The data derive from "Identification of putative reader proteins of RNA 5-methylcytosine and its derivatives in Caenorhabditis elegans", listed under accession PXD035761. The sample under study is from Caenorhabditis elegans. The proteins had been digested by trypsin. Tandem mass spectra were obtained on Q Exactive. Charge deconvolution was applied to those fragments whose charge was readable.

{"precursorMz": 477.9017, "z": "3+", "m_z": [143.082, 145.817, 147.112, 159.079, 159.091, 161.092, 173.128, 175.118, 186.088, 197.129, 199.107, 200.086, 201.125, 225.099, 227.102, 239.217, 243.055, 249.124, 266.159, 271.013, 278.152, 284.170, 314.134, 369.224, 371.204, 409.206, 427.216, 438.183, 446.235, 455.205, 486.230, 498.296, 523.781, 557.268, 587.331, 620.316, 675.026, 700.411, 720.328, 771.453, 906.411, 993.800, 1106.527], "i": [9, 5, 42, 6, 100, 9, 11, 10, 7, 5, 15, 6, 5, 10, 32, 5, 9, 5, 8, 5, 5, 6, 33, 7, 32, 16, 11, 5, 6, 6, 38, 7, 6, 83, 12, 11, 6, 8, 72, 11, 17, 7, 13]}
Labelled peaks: 147.112 y1, 159.091 W immonium, 173.128 internal SL-CO, 197.129 b2, 199.107 internal PE-CO, 201.125 internal SL, 225.099 internal SH, 227.102 internal PE, 266.159 y2-H2O, 284.170 y2, 314.134 internal PES, 371.204 y3, 427.216 internal PESL, 486.230 y4, 557.268 y5, 720.328 y6, 906.411 y7, 1106.527 y9
Sequences that fit:
* VPESLWYADSHK - 99%
Elemental formula: C66H94N16O20 | Theoretical neutral mass: 1430.6830 Da | Intensity explained: 74% | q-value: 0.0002 | Protein's organism: Caenorhabditis elegans | Neutral mass: 1430.683 Da | Stretches of unproven order: V1-P2, S4-L5